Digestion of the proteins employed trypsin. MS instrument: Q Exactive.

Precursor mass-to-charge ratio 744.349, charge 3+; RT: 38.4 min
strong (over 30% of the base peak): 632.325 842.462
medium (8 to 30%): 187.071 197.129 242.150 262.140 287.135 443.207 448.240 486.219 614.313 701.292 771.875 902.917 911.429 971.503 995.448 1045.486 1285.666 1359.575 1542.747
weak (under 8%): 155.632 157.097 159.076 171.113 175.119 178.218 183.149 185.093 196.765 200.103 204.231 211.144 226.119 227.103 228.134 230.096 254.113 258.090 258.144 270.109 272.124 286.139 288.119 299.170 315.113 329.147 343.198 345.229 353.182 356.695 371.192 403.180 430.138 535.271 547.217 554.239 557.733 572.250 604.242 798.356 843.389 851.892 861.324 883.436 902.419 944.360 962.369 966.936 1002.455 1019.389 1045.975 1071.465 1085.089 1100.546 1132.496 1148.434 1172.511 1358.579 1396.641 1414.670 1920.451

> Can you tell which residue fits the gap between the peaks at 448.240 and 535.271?
The spacing of 87.031 matches serine (S), whose residue mass is 87.032.

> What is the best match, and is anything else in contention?
AAVGETC[+57.0215]PC[+57.0215]GKEEPIPSSVDK
Est. probability: 0.99

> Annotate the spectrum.
y(6) 632.325 | y(8) 842.462 | y(18)++ 995.448 | PSSVD internal 486.219 | y(2) 262.140 | y(14) 1542.747 | y(14)++ 771.875 | PC[+57.0215]GK internal 443.207 | y(16)++ iso1 902.917 | PC[+57.0215]GKEE internal 701.292 | y(12) 1285.666 | y(6)-H2O 614.313 | b(3) 242.150 | y(9) 971.503 | GE internal 187.071 | y(4) 448.240 | PI-CO internal 183.149 | y(16)++ 902.419 | y(5) 535.271 | VG internal 157.097 | C[+57.0215]P internal 258.090 | y(10) 1100.546 | PSS-H2O internal 254.113 | y(17)++ 966.936 | y(3)-H2O 343.198 | GE-CO internal 159.076 | PC[+57.0215]GKE internal 572.250 | C[+57.0215]P-CO internal 230.096 | PI internal 211.144 | GET internal 288.119 | PC[+57.0215]G internal 315.113 | y(15)++ 851.892 | EP internal 227.103 | VGE internal 286.139 | AV internal 171.113 | PSS internal 272.124 | AVG internal 228.134 | GET-H2O internal 270.109 | PSSV internal 371.192 | b(11)-NH3++ 557.733 | b(4) 299.170 | KE internal 258.144 | PS internal 185.093

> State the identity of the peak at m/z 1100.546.
At m/z 1100.546: y(10), corresponding to the last 10 residues (EEPIPSSVDK), charge 1+.

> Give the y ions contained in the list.
y2, y4, y5, y6, y8, y9, y10, y12, y14, y15, y16, y17 and y18.